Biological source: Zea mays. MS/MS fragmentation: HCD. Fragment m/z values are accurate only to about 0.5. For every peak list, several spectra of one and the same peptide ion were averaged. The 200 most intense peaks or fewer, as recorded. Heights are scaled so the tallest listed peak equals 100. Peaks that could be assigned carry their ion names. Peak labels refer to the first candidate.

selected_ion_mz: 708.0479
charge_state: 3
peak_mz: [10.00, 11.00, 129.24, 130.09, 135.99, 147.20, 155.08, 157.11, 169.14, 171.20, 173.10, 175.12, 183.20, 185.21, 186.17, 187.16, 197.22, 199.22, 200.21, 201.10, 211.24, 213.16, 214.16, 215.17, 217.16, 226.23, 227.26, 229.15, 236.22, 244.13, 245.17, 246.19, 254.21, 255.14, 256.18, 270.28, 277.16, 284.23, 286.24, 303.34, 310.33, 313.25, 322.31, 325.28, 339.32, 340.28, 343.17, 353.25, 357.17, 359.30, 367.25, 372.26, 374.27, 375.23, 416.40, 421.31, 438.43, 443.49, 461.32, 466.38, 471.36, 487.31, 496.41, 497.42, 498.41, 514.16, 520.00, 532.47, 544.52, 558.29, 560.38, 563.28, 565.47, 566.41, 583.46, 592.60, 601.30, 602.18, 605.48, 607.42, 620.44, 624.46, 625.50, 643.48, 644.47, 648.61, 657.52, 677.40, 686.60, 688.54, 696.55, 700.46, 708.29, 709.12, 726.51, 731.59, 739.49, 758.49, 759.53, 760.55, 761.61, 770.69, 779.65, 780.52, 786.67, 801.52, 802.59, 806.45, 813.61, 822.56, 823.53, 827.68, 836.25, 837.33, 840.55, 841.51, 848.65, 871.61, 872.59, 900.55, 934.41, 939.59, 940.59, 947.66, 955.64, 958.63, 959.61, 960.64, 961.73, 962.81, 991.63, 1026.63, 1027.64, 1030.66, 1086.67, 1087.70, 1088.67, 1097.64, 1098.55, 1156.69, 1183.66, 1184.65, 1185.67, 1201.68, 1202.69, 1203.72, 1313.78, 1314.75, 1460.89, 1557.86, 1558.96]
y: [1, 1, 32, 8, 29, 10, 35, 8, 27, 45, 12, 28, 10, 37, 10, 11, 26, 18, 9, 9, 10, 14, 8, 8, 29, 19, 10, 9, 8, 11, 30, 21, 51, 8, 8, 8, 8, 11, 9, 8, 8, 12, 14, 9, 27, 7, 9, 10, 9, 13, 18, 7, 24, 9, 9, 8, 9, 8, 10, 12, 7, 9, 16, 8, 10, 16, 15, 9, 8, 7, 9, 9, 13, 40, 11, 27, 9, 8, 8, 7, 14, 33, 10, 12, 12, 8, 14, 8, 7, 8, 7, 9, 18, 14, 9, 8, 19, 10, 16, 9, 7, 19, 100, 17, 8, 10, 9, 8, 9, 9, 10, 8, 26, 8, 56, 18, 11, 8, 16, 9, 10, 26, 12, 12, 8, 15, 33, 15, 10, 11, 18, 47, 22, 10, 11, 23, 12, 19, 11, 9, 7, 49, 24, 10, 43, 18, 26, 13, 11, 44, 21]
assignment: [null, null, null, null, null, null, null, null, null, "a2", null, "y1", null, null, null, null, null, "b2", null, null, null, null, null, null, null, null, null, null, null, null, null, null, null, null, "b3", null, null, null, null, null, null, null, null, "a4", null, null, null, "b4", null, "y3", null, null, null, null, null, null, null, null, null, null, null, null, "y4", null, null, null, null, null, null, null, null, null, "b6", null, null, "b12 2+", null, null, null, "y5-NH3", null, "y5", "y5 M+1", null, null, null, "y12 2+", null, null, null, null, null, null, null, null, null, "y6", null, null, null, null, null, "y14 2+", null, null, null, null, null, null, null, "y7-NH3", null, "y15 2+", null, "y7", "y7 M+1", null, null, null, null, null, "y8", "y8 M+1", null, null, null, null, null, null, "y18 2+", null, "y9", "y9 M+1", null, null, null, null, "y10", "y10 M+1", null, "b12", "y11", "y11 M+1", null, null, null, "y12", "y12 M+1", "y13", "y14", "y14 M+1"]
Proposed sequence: VVGPVLPFESASVTDQHIAR
ID confidence: firm
Chemical formula: C95H152N26O29 | Calculated monoisotopic mass: 2121.1219 Da | Bond coverage: 17 of 19 | Order not shown by the fragments: I18-A19